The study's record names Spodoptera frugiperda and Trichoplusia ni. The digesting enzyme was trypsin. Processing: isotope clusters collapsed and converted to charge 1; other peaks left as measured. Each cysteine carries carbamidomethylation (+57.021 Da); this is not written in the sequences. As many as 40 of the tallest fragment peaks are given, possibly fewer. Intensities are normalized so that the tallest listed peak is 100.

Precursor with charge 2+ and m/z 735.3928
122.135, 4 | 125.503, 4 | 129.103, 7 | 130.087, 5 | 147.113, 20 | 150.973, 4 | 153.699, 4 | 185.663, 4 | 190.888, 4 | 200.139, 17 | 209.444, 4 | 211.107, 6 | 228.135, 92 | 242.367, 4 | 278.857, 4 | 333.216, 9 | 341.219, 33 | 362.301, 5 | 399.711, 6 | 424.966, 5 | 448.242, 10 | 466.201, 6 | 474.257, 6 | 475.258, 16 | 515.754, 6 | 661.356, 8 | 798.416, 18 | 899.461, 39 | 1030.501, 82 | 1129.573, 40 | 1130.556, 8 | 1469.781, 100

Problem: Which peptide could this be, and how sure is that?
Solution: INIVMTHNVDSVK
Assignment confidence: very strong, 99%
Not ruled out: none

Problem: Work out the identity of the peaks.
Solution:
y1: 147.11
y3: 333.22
y4: 448.24
y6: 661.36
y7: 798.42
y7^2: 399.71
y8: 899.46
y9: 1030.50
y9^2: 515.75
y10: 1129.57
b2: 228.14
b3: 341.22
y1-18: 129.10
y1-17: 130.09
b2-17: 211.11
a2: 200.14
prec: 1469.78

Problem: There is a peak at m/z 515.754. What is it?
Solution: The identity of the m/z 515.754 peak is y9^2: the last 9 residues (MTHNVDSVK), charge 2+.

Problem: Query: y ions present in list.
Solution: y1, y3, y4, y6, y7, y8, y9 and y10.

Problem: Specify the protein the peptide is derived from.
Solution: dihydrofolate reductase (LOC113504124, A0A7E5WNX6, Trichoplusia ni), residues 72 to 84; the same sequence is also encoded elsewhere (other genes: 1).

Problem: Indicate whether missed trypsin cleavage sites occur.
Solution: The peptide contains none.